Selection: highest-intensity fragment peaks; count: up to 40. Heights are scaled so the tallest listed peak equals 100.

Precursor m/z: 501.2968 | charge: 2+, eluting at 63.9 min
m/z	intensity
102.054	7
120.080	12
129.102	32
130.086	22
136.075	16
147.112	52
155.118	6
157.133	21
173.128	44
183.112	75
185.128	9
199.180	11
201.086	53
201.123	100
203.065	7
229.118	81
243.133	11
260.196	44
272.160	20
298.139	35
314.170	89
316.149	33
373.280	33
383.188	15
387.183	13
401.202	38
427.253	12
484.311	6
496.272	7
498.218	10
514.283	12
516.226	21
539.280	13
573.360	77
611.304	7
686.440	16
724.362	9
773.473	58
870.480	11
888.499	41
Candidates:
* LDSIAELLK - 0.99
PTMs: none
Theoretical neutral mass: 1000.5805 Da
Error: -1.4 ppm
Matched intensity: 79%
Bonds covered: 7 of 8
Protein match: OmpA-like domain-containing protein (HMPREF9195_00102, A0AA87TFZ3)
Observed mass: 1000.579 Da
Peak identities: 102.054 = imm(E), 129.102 = y1-H2O, 130.086 = y1-NH3, 147.112 = y1, 157.133 = int. IA-CO, 185.128 = int. IA, 201.086 = int. AE, 201.123 = a2, 203.065 = int. DS, 229.118 = b2, 243.133 = int. EL, 260.196 = y2, 272.160 = int. SIA, 298.139 = b3-H2O, 314.170 = int. IAE, 316.149 = b3, 373.280 = y3, 387.183 = int. DSIA, 401.202 = int. SIAE, 427.253 = int. IAEL, 484.311 = y4-H2O, 573.360 = y5, 611.304 = b6-H2O, 686.440 = y6, 773.473 = y7, 870.480 = y8-H2O, 888.499 = y8

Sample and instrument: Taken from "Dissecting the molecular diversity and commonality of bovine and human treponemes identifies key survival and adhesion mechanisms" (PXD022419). Sample conditions: material: cell pellet. Proteolytic enzyme: trypsin. Which instrument? Q Exactive.